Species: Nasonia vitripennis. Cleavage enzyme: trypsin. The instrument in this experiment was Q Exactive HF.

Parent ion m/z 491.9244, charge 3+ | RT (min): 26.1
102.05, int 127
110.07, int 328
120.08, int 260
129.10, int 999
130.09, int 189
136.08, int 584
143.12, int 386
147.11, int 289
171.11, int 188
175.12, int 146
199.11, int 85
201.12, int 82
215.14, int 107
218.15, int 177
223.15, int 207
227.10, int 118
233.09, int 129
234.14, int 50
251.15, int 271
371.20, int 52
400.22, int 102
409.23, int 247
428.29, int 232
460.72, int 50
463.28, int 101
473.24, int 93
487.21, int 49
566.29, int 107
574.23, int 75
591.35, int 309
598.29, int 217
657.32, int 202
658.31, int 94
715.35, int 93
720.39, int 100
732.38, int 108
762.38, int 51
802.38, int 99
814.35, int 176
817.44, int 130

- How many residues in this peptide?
  It has 13 residues.

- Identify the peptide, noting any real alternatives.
  1. AVKEDNPEYPIAK [very high, 99%]

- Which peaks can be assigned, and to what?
  102.05 (Imm-E), 129.10 (y1-H2O), 130.09 (y1-NH3), 136.08 (Imm-Y), 143.12 (a2), 147.11 (y1), 171.11 (b2), 199.11 (PE-CO internal), 201.12 (y2-NH3), 218.15 (y2), 227.10 (PE internal), 400.22 (y7-H2O++), 409.23 (y7++), 428.29 (y4), 591.35 (y5), 657.32 (b6), 720.39 (y6), 817.44 (y7)

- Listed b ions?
  b2 and b6.

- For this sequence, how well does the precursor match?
  The calculated value is m/z 491.9243, and the resulting error is +0.2 ppm.